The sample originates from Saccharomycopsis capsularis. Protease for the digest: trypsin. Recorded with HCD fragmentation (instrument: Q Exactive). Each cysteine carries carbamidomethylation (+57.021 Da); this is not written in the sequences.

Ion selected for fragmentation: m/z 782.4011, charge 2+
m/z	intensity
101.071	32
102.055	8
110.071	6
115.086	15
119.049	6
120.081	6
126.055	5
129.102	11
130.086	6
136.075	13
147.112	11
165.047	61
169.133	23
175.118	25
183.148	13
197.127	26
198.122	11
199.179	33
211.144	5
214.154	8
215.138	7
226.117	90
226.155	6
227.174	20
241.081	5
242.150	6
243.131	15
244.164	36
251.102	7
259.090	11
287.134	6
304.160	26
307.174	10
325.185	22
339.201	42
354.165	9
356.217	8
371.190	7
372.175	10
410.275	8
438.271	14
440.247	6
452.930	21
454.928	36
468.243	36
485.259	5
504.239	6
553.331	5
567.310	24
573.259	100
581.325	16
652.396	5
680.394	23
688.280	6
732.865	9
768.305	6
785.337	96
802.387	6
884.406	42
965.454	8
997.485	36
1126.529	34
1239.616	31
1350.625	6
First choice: VPQLEIVPN(-17.03)SAEER
Probability: 0.70
Precursor neutral mass: 1562.788 Da
Ion assignments: 101.071 immonium Q, 102.055 immonium E, 169.133 a2, 175.118 y1, 197.127 b2, 198.122 int PQ-CO, 214.154 int QL-CO, 215.138 int LE-CO, 226.117 int PQ, 241.081 int EE-H2O, 242.150 int QL, 243.131 int LE, 259.090 int EE, 287.134 y2-NH3, 304.160 y2, 307.174 b3-H2O, 325.185 b3, 339.201 int PQL, 356.217 int LEI, 371.190 int QLE, 410.275 a4, 438.271 b4, 468.243 int PQLE, 504.239 y4, 567.310 b5, 573.259 y5-H2O, 581.325 int PQLEI, 652.396 a6, 680.394 b6, 688.280 y6, 732.865 y13++, 768.305 y7-NH3, 785.337 y7, 884.406 y8, 997.485 y9, 1126.529 y10, 1239.616 y11